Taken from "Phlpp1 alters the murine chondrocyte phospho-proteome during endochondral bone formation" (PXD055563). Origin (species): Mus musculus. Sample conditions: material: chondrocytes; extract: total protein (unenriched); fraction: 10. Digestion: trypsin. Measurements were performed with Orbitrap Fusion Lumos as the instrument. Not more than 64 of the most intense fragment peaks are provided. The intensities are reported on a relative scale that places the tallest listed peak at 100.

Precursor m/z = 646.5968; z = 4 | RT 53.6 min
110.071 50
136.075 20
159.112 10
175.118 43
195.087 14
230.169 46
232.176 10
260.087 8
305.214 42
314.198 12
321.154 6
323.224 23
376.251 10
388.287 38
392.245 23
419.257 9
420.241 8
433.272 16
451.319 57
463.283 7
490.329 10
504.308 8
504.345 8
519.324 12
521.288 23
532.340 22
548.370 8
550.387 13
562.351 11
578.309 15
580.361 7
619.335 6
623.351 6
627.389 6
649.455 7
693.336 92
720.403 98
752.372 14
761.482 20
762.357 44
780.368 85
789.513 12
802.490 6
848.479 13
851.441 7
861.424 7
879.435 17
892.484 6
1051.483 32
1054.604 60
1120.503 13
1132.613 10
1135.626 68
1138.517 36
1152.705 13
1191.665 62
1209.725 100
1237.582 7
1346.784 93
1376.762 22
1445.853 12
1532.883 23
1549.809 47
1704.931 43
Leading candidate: (tmtpro)-SEGDSVGDSVHGK(tmtpro)PSVVYR 0.99
Elemental formula: C99[13C]14H181N27[15N]4O37
Cleavages seen: 14 of 18
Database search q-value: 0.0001
Protein: Protein RER1 (Rer1, Q9CQU3)
Protein positions: 2-20
Precursor neutral mass: 2582.358 Da
Order not shown by the fragments: G7-D8, S15-Y18
Assigned peaks:
- 1209.725: y8
- 720.403: y6
- 1346.784: y9
- 693.336: b4
- 780.368: b5
- 110.071: Imm-H
- 762.357: b5-H2O
- 175.118: y1
- 1704.931: y13
- 305.214: tag ion
- 1138.517: b9
- 1051.483: b8
- 1532.883: y11
- 392.245: b1
- 521.288: b2
- 136.075: Imm-Y
- 879.435: b6
- 578.309: b3
- 752.372: a5
- 195.087: int(HG)
- 1152.705: y7
- 1120.503: b9-H2O
- 1445.853: y10
- 490.329: int(GK(tmtpro))
- 260.087: int(GDS)
- 851.441: a6
- 1237.582: b10
- 861.424: b6-H2O
- 623.351: y5
- 321.154: y2-NH3
- 627.389: int(HGK(tmtpro))